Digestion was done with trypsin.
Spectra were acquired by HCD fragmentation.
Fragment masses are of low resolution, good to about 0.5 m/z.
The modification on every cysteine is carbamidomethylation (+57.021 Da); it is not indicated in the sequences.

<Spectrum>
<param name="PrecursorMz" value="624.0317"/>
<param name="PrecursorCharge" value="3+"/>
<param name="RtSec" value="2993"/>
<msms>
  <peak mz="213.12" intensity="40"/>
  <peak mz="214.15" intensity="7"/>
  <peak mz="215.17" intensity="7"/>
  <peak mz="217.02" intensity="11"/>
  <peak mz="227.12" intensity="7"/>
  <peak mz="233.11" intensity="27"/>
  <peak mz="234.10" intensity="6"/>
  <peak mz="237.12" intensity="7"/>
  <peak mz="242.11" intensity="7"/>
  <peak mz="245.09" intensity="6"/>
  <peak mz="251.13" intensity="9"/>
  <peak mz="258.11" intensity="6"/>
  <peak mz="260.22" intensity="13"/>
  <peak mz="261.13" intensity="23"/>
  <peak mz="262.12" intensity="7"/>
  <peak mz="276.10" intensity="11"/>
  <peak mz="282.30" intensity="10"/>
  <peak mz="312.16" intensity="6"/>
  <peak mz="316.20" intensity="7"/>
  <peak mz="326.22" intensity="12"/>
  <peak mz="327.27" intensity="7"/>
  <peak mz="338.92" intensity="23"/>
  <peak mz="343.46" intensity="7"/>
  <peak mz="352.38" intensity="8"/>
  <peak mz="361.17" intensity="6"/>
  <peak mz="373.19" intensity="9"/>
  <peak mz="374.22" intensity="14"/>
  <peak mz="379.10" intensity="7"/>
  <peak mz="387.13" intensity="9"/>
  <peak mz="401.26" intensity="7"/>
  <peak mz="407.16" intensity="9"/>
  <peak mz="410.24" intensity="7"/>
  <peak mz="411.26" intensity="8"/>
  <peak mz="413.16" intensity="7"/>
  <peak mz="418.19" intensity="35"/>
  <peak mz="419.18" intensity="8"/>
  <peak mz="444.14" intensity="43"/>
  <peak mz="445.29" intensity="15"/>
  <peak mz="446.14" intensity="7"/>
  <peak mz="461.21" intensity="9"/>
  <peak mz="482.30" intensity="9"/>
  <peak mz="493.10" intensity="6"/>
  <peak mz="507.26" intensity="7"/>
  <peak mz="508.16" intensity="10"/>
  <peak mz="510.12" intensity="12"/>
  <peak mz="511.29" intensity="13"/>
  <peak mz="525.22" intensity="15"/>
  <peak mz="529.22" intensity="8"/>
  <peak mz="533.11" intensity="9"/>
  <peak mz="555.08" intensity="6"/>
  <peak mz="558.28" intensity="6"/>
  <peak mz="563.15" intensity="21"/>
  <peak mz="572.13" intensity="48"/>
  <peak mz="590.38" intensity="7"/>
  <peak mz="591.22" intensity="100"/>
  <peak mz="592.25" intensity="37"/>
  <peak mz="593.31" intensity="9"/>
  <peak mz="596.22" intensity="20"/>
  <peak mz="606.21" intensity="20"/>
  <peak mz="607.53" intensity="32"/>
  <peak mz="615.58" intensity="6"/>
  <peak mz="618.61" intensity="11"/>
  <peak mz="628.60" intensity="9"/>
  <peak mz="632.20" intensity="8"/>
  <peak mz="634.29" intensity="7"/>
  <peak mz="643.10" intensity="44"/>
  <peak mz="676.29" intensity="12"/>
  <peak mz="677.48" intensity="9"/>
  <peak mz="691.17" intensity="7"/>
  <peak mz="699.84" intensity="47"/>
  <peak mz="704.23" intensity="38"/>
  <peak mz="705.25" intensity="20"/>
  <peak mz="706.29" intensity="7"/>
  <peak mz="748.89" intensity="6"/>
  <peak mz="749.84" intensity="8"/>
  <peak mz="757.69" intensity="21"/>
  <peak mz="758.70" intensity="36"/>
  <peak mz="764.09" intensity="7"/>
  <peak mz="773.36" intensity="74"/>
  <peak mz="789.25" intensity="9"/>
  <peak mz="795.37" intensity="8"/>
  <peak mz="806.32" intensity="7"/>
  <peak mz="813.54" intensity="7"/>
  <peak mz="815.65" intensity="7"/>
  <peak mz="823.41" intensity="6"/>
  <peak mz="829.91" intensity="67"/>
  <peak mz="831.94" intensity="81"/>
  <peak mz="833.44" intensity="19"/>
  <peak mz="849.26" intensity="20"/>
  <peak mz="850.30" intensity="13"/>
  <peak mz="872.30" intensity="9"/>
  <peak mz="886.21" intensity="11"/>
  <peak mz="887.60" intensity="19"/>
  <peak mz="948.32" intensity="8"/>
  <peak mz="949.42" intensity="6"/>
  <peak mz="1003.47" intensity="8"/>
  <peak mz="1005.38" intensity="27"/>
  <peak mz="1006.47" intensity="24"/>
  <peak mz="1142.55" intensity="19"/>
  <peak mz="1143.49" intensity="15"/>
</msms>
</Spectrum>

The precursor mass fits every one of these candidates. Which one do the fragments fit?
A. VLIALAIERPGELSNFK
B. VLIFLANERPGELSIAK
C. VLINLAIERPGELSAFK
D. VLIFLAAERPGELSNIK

D, peptide VLIFLAAERPGELSNIK.

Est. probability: 99%
Identified fragments: b2 (213.12), y2 (260.22), b3 (326.22), y3 (374.22), y4 (461.21), y10++ (572.13), y16+++ (591.22), y11++ (607.53), y12++ (643.10), y13++ (699.84), b14++ (748.89), y14++ (773.36), y15++ (829.91), y16++ (886.21), y10 (1142.55), y10 iso1 (1143.49)